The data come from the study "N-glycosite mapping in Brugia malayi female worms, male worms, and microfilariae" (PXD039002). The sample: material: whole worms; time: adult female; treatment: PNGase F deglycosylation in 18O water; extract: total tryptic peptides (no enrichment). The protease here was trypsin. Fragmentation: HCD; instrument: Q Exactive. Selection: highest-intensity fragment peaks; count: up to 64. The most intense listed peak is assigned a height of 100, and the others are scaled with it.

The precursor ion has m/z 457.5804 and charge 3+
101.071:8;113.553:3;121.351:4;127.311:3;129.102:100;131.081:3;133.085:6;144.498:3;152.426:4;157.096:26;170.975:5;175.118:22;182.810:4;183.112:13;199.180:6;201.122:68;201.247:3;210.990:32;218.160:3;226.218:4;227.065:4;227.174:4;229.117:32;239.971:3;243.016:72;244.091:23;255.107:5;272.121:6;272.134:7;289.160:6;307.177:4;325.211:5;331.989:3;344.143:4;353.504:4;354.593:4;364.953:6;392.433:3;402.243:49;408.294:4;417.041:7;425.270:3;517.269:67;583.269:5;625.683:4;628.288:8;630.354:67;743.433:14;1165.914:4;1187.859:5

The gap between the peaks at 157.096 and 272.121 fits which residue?
The gap amounts to 115.025; the matching residue is aspartate (D) at residue mass 115.027.

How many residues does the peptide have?
Number of residues: 12.

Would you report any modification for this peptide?
No.

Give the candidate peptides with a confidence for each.
GVDLDQLLDLNR
ID confidence: very strong

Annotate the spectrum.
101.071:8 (Q immonium);113.553:3 (n/a);121.351:4 (n/a);127.311:3 (n/a);129.102:100 (a2);131.081:3 (n/a);133.085:6 (n/a);144.498:3 (n/a);152.426:4 (n/a);157.096:26 (b2);170.975:5 (n/a);175.118:22 (y1);182.810:4 (n/a);183.112:13 (n/a);199.180:6 (internal LL-CO);201.122:68 (internal DL-CO);201.247:3 (n/a);210.990:32 (n/a);218.160:3 (n/a);226.218:4 (n/a);227.065:4 (n/a);227.174:4 (internal LL);229.117:32 (internal DL);239.971:3 (n/a);243.016:72 (n/a);244.091:23 (internal DQ);255.107:5 (n/a);272.121:6 (b3);272.134:7 (y2-NH3);289.160:6 (y2);307.177:4 (n/a);325.211:5 (n/a);331.989:3 (n/a);344.143:4 (internal DLD);353.504:4 (n/a);354.593:4 (n/a);364.953:6 (n/a);392.433:3 (n/a);402.243:49 (y3);408.294:4 (n/a);417.041:7 (n/a);425.270:3 (n/a);517.269:67 (y4);583.269:5 (n/a);625.683:4 (n/a);628.288:8 (b6);630.354:67 (y5);743.433:14 (y6);1165.914:4 (n/a);1187.859:5 (n/a)

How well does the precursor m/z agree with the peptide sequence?
A theoretical m/z of 457.5807 puts the error at -0.6 ppm.

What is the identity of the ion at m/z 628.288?
mz=628.288; ion=b6; description=the first 6 residues (GVDLDQ), charge 1+